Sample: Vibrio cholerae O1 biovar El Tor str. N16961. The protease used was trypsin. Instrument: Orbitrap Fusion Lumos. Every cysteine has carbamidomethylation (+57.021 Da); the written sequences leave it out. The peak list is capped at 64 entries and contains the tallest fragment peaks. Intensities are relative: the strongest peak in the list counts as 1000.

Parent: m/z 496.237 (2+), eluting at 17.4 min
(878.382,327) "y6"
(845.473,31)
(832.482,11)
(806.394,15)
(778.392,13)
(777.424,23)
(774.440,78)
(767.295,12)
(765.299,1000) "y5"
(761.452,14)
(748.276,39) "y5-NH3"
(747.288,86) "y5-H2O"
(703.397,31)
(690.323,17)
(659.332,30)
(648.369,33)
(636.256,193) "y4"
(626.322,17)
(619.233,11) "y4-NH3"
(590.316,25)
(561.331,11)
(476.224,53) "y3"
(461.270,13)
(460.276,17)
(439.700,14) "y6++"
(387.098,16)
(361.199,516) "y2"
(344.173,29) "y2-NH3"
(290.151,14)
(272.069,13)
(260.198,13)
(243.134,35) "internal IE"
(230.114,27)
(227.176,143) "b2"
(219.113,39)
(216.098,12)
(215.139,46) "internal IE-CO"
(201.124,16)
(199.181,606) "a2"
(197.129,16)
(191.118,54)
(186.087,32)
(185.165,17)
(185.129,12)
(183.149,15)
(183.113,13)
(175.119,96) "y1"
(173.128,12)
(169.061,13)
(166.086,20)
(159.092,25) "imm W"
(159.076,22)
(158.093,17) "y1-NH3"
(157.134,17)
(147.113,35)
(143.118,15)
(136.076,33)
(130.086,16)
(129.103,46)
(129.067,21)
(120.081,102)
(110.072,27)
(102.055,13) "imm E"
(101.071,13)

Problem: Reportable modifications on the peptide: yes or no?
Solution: The answer is no.

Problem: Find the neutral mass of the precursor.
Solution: Applying (m/z − 1.00728) × 2 yields 990.459 Da.

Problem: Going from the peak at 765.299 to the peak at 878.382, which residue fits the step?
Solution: gap=113.083; residue=leucine or isoleucine (L/I); residue mass=113.084

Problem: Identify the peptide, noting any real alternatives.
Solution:
- IIECDWR (99%)
Apparently also in the isolation window: FAALESAGVK, 2+, precursor 496.77. Ions: 147.113 y1, 219.113 b2, 290.151 b3, 461.270 y5, 590.316 y6, 703.397 y7, 774.440 y8, 845.473 y9